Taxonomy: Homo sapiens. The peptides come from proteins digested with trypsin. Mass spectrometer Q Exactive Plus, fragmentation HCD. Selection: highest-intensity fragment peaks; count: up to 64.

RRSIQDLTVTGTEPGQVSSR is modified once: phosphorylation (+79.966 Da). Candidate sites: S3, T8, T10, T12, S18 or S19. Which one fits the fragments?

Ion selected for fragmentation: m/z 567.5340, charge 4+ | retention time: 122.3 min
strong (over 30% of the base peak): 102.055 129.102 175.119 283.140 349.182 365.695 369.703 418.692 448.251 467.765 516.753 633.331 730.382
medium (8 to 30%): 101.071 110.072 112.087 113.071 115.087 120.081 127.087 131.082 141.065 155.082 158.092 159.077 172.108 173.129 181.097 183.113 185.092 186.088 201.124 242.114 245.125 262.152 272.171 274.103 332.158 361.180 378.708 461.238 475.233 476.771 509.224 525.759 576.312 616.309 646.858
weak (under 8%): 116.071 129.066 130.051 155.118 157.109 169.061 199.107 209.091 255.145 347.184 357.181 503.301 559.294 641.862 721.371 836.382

The modification is placed on S3, which gives RRS[+79.9663]IQDLTVTGTEPGQVSSR. Compatible with b5²⁺ at 361.180, b6²⁺ at 418.692 and b7²⁺ at 475.233: S3. Not compatible: T8. The ion evidence from b5²⁺ at 361.180, b6²⁺ at 418.692 and b7²⁺ at 475.233 matches a modified S3 and not a modification on T10. Checked against b5²⁺ at 361.180, b6²⁺ at 418.692 and b7²⁺ at 475.233: S3 fits, no fit for T12.

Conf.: 99%
Interpreted peaks:
101.071 imm Q
102.055 imm E
112.087 imm R-NH3
127.087 internal PG-CO
131.082 internal TG-CO
141.065 internal TG-H2O
155.082 internal PG
157.109 b2²⁺
158.092 y1-NH3
159.077 internal TG
173.129 internal TV-CO
175.119 y1
183.113 internal TV-H2O
186.088 internal GQ
201.124 internal TV
245.125 y2-NH3
262.152 y2
283.140 internal PGQ
332.158 y3-NH3
349.182 y3
357.181 y7-NH3²⁺
361.180 b5²⁺
365.695 y7²⁺
369.703 b6-H3PO4²⁺
418.692 b6²⁺
448.251 y4
475.233 b7²⁺
476.771 b8-H3PO4²⁺
516.753 b8-H2O²⁺
525.759 b8²⁺
576.312 y5
616.309 y6-NH3
633.331 y6
730.382 y7
836.382 b6